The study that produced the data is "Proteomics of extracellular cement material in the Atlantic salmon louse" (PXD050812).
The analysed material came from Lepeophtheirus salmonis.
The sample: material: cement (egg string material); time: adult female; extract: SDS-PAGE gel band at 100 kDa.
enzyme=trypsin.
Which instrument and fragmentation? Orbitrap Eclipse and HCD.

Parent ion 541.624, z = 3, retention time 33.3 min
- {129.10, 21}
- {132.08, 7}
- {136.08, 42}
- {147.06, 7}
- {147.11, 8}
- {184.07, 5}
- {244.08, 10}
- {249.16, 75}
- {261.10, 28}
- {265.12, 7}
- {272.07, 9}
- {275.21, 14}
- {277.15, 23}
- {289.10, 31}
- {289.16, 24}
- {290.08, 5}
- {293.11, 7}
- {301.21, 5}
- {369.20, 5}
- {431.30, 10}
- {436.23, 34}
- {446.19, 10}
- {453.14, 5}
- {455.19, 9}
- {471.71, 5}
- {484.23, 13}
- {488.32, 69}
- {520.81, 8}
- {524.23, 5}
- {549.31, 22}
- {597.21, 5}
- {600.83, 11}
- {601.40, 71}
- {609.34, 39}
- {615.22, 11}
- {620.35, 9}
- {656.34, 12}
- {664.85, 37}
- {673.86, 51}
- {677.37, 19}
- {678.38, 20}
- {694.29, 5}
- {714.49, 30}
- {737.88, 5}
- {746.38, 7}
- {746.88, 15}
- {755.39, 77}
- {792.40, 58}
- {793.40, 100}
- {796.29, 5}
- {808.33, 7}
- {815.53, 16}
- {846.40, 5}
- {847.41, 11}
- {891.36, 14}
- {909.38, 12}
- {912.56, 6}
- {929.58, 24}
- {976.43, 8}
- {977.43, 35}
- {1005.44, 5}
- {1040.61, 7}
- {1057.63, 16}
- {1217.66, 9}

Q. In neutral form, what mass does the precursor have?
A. Computed: 1621.850 Da. Method: (m/z − 1.00728) × 3.

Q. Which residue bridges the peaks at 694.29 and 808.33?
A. The gap equals 114.04 and corresponds to asparagine (N), which has a residue mass of 114.04.

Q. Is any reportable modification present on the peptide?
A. Yes, it carries carbamidomethylation on C4.

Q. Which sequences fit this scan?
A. IYEC(+57.02)QNTLLGGVKK (99%)

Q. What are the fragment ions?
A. 129.10 (y1-18), 136.08 (imm. Y), 147.11 (y1), 249.16 (a2), 261.10 (C(+57.02)Q-28 internal), 265.12 (YE-28 internal), 272.07 (EC(+57.02)-18 internal), 275.21 (y2), 277.15 (b2), 289.10 (C(+57.02)Q internal), 290.08 (EC(+57.02) internal), 293.11 (YE internal), 301.21 (y6^2+), 431.30 (y4), 453.14 (YEC(+57.02) internal), 488.32 (y5), 520.81 (y10-17^2+), 600.83 (y11-17^2+), 601.40 (y6), 609.34 (y11^2+), 664.85 (y12-18^2+), 673.86 (y12^2+), 694.29 (b5), 714.49 (y7), 746.38 (y13-18^2+), 746.88 (y13-17^2+), 755.39 (y13^2+), 808.33 (b6), 815.53 (y8), 891.36 (b7-18), 909.38 (b7), 912.56 (y9-17), 929.58 (y9), 1005.44 (b8-17), 1040.61 (y10-17), 1057.63 (y10), 1217.66 (y11)

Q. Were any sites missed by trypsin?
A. 1 left uncut: after K13.